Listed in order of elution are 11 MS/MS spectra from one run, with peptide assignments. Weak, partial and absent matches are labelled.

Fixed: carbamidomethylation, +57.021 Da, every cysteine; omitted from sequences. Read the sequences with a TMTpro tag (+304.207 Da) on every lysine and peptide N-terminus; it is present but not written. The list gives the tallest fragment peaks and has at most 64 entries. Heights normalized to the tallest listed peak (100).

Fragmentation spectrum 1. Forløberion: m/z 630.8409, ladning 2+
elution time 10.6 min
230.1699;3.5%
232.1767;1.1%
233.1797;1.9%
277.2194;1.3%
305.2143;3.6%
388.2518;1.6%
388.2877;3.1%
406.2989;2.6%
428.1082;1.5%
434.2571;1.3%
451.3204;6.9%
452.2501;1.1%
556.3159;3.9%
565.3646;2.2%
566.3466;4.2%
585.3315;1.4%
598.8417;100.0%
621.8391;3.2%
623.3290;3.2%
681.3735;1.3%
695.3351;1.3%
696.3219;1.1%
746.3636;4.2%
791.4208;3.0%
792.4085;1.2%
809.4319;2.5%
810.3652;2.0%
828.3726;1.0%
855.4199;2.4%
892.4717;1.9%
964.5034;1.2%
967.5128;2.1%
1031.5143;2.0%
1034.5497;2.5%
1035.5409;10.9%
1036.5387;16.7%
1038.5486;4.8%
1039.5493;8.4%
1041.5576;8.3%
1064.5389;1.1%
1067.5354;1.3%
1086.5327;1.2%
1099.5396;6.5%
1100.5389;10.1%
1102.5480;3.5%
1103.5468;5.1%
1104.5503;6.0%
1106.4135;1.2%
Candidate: unidentified

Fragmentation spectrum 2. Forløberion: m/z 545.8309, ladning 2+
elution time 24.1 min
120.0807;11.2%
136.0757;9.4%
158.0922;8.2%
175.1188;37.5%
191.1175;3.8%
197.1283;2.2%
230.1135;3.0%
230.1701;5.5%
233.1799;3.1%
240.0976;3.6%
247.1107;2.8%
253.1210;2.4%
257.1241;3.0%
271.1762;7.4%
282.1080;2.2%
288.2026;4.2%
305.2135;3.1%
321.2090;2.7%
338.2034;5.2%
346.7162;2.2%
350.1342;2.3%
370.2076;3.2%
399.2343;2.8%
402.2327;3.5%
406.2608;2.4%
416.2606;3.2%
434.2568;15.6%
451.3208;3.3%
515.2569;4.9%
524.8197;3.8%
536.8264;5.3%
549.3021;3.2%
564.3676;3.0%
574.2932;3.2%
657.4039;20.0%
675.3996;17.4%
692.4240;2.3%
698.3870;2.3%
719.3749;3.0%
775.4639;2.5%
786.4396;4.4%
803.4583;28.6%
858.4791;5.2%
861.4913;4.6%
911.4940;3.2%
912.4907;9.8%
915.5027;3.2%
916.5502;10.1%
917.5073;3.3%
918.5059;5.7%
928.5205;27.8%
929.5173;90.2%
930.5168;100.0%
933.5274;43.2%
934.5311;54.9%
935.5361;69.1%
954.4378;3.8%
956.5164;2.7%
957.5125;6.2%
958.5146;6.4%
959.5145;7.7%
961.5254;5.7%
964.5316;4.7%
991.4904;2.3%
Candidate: EIGAQLR
Match probability: 0.30
Peak assignments: {"175.12": "y_1 +R", "288.20": "y_2 +L", "416.26": "y_3 +Q", "657.40": "y_6 +IGA", "434.26": "b_1 +E", "675.40": "b_4 +IGA", "803.46": "b_5 +Q", "916.55": "b_6 +L", "158.09": "y_1-NH3", "271.18": "y_2-NH3", "399.23": "y_3-NH3", "406.26": "a_1", "775.46": "a_5", "536.83": "precursor-H2O^2", "257.12": "GAQ internal", "370.21": "IGAQ internal", "305.21": "tag ion"}

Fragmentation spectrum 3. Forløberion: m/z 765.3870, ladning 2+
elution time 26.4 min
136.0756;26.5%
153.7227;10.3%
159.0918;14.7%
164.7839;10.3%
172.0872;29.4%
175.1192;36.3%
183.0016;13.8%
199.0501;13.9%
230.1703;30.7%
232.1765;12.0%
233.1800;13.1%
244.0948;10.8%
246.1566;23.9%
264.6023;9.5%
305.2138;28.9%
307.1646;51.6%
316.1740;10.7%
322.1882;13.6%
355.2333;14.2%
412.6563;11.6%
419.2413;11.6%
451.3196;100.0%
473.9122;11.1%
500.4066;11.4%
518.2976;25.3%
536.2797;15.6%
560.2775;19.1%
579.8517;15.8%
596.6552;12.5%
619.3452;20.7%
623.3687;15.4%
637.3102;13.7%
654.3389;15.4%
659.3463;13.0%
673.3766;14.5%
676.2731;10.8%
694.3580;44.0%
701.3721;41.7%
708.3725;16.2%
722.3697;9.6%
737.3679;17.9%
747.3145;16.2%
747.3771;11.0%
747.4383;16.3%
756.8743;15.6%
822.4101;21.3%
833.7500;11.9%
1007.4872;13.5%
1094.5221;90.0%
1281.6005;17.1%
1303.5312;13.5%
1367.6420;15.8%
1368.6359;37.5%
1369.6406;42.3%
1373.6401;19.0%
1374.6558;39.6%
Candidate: not identified

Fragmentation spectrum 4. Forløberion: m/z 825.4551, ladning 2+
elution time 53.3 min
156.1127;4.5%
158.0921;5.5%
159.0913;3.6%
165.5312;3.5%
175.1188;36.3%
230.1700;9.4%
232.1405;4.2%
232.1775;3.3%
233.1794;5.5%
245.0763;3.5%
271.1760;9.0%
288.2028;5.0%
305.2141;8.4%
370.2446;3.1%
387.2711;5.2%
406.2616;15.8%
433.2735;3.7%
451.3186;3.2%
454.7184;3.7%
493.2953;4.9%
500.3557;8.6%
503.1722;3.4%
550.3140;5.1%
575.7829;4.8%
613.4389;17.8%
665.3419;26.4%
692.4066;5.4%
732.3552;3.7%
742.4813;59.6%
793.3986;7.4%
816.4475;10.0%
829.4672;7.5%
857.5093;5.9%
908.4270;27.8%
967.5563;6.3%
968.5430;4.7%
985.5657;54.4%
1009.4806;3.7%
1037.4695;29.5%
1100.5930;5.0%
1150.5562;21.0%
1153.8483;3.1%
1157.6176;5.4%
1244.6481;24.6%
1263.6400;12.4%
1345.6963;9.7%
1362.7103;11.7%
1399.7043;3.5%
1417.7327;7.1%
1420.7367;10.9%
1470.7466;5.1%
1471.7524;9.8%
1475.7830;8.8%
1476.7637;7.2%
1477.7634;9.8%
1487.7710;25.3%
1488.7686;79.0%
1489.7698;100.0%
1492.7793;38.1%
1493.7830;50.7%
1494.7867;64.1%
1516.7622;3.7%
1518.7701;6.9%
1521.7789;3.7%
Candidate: no peptide assigned

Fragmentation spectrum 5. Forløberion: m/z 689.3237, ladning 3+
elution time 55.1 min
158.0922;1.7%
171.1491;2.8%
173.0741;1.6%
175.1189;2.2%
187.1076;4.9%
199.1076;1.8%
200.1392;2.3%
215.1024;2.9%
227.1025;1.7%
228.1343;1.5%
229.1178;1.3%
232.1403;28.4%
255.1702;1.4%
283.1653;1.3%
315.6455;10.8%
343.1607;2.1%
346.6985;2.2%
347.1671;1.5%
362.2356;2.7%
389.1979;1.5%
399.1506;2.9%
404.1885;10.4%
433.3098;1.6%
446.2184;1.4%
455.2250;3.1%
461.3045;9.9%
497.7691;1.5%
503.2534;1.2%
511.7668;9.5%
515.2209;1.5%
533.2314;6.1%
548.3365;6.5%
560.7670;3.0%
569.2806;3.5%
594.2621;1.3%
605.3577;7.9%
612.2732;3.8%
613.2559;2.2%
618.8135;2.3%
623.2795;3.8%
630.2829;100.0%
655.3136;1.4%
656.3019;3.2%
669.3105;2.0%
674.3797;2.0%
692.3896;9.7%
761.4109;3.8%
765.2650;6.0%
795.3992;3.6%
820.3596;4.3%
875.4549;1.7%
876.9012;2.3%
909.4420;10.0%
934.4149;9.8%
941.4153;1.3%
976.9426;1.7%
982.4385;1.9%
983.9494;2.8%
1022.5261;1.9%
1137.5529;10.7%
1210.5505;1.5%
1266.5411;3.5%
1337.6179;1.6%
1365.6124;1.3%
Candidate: unassigned

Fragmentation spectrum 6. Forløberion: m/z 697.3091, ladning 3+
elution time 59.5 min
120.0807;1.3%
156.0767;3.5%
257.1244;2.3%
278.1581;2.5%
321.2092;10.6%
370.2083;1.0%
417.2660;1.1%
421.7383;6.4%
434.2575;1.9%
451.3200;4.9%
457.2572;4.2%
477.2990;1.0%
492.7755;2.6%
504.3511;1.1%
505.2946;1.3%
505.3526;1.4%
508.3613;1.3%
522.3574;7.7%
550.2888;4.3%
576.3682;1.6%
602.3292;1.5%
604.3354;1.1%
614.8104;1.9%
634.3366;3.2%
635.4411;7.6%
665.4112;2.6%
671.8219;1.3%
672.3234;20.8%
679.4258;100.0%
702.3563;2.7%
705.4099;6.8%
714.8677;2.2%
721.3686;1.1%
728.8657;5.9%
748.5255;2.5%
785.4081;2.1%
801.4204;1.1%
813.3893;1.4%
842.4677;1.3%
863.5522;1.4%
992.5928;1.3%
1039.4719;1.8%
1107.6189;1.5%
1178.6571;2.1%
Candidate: none found

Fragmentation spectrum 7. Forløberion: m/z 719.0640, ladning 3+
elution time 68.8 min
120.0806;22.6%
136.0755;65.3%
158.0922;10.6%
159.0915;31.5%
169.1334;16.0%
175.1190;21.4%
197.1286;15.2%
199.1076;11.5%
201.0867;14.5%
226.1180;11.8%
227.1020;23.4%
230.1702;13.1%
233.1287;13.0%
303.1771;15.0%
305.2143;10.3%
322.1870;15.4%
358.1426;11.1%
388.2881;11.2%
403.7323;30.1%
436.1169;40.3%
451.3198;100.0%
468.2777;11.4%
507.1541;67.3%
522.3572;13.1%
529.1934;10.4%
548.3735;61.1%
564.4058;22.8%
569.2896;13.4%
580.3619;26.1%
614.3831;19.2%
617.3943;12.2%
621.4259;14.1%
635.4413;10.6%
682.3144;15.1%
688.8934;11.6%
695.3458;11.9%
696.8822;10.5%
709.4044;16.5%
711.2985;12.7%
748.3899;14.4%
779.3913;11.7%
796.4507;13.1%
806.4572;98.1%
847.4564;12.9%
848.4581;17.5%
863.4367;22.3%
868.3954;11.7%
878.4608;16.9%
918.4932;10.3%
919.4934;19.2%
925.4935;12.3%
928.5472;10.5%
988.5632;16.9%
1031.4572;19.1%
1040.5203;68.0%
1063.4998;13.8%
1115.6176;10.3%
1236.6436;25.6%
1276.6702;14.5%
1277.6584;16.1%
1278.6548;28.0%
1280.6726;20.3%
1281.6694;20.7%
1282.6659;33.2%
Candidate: YLGGTEDPVLPEEK
Match probability: 0.99
Theoretical neutral mass: 2154.1705 Da
Peak assignments: {"451.32": "y_1 +K", "580.36": "y_2 +E", "709.40": "y_3 +E", "806.46": "y_4 +P", "403.73": "y_4^2", "468.28": "b_1 +Y", "796.45": "b_5", "925.49": "b_6 +E", "1040.52": "b_7 +D", "1236.64": "b_9 +PV", "136.08": "Imm-Y", "305.21": "tag ion"}

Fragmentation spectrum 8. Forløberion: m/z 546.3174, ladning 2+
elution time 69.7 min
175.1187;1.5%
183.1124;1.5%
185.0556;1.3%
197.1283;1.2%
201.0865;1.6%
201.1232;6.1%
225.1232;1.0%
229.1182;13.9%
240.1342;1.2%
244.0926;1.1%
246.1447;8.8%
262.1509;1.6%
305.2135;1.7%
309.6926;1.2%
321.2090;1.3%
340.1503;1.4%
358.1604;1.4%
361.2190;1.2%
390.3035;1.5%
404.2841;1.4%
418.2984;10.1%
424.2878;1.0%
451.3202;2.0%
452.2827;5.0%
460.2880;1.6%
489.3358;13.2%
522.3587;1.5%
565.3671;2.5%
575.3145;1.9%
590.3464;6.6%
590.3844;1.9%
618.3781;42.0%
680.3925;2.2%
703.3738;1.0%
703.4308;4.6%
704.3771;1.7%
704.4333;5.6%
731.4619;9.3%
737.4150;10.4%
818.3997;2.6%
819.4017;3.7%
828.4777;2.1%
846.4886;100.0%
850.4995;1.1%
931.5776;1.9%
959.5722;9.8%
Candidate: LAELDLN
Match probability: 0.85
Theoretical neutral mass: 1090.6195 Da
Peak assignments: {"246.14": "y_2 +LN", "418.30": "b_1 +L", "489.34": "b_2 +A", "618.38": "b_3 +E", "731.46": "b_4 +L", "846.49": "b_5 +D", "959.57": "b_6 +L", "229.12": "y_2-NH3", "828.48": "b_5-H2O", "390.30": "a_1", "590.38": "a_3", "931.58": "a_6", "201.09": "AE internal", "340.15": "ELD-H2O internal", "358.16": "ELD internal", "305.21": "tag ion"}
Another precursor seems to contribute: VGELLDQDVVSR (3+), giving y_1 175.12, y_2 262.15, y_3 361.22, y_4 460.29, y_5 575.31, b_3 590.35, y_6 703.37, b_4 703.43, y_7 818.40

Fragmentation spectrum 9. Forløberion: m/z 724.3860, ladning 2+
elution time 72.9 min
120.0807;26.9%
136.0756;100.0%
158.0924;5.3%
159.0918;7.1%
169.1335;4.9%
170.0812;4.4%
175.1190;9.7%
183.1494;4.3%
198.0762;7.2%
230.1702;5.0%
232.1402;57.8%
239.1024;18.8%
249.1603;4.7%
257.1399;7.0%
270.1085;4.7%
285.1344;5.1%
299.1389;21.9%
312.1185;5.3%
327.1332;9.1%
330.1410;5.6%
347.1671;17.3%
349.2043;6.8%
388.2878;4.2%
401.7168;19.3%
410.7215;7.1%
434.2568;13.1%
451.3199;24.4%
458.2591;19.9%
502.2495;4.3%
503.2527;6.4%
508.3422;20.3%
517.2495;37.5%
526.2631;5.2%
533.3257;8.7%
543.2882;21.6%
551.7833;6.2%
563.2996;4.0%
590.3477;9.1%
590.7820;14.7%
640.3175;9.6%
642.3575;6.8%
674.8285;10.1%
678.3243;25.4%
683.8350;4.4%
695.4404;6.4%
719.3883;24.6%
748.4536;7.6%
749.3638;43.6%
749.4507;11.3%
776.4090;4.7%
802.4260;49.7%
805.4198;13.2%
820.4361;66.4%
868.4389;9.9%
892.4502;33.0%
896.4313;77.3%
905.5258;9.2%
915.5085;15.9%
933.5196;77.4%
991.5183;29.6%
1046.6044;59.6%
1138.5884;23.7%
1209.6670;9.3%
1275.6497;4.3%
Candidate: unknown

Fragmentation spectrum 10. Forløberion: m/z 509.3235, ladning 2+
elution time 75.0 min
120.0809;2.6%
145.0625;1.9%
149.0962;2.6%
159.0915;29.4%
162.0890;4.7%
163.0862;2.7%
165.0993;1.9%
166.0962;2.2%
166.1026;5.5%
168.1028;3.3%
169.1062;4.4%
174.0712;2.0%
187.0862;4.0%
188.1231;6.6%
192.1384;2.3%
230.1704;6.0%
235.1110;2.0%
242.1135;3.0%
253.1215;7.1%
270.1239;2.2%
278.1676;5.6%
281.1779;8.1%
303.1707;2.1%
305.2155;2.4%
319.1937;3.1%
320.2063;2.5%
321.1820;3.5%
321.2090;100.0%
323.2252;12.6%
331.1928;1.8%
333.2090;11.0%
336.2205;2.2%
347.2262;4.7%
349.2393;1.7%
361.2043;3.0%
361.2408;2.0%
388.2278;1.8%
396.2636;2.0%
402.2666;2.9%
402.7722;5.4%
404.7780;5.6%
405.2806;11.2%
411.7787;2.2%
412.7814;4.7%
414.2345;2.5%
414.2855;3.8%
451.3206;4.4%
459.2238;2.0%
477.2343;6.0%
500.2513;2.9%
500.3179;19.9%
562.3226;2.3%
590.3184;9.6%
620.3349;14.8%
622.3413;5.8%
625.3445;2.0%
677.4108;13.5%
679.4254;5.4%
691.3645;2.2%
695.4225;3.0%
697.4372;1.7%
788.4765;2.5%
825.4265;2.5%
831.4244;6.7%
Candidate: no reliable match

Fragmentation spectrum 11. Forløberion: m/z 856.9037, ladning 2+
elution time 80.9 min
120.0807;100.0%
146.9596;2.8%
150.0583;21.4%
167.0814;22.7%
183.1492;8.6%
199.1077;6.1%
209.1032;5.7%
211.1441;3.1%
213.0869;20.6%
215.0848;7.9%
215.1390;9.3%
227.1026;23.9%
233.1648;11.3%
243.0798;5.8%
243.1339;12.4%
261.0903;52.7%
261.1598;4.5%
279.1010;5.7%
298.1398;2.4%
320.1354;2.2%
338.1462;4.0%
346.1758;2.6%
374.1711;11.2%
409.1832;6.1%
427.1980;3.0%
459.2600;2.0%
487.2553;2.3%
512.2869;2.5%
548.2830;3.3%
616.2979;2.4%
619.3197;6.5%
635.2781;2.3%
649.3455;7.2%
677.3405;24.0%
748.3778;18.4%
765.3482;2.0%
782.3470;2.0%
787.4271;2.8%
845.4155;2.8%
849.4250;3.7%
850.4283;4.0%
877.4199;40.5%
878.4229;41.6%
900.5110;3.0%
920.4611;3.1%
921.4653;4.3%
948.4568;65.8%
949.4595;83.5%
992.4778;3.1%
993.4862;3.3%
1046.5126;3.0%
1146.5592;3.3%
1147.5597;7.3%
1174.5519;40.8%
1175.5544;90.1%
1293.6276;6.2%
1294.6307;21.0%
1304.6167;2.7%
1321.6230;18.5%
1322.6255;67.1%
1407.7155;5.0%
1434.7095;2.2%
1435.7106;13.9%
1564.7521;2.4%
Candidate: unidentified

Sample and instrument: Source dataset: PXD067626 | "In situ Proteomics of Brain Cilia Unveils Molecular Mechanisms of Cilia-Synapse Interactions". Derived from Mus musculus. Streptavidin bead enrichment of biotinylated proteins, on-bead trypsin digestion, TMTpro labelling, pooling, high-pH reversed-phase fractionation (6 or 12 fractions); nanoLC on Accucore C18 with FAIMS on Orbitrap Exploris 480 or Ascend, HCD MS2. The sample: extract: streptavidin-enriched biotinylated proteins; fraction: fraction 3. Protein cleavage by trypsin. Ion dissociation was performed by HCD.